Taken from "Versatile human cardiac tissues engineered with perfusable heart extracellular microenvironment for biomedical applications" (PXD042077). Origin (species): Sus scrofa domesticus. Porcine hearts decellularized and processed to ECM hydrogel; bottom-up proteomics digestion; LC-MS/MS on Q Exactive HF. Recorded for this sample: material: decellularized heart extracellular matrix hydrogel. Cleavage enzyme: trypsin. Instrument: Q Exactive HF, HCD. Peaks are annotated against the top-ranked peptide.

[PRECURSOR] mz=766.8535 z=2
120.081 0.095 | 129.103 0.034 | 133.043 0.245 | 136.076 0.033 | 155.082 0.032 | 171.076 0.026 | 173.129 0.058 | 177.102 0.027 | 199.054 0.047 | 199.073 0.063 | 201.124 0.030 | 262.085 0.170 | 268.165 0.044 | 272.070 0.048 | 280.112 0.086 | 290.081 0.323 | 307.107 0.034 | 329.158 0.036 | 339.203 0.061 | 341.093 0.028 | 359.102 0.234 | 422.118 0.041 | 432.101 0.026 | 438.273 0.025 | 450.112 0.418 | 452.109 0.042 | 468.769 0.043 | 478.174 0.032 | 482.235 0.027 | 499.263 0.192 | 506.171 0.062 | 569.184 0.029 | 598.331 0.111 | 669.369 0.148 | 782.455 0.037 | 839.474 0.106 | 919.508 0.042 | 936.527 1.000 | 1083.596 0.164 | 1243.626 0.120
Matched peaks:
y3	329.158
y5	499.263
y6	598.331
y7	669.369
y8	782.455
y9	839.474
y10	936.527
y10^2+	468.769
y11	1083.596
y12	1243.626
b2	290.081
b3	450.112
y5-NH3	482.235
y10-NH3	919.508
b2-H2O	272.070
b3-H2O	432.101
a1	133.043
a2	262.085
a3	422.118
int PG	155.082
int PGL	268.165
int PGLA	339.203
int PGLAV	438.273
immonium F	120.081
Candidate: C(cam)EC(cam)FPGLAVGLD(-h2o)GR
Certainty: 0.85
Modifications: carbamidomethylation on C1, carbamidomethylation on C3 and dehydration on D12; Molecular formula: C65H101N19O20S2; Calculated monoisotopic mass: 1531.6912 Da; Bonds covered: 9 of 13; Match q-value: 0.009; Observed mass: 1531.692 Da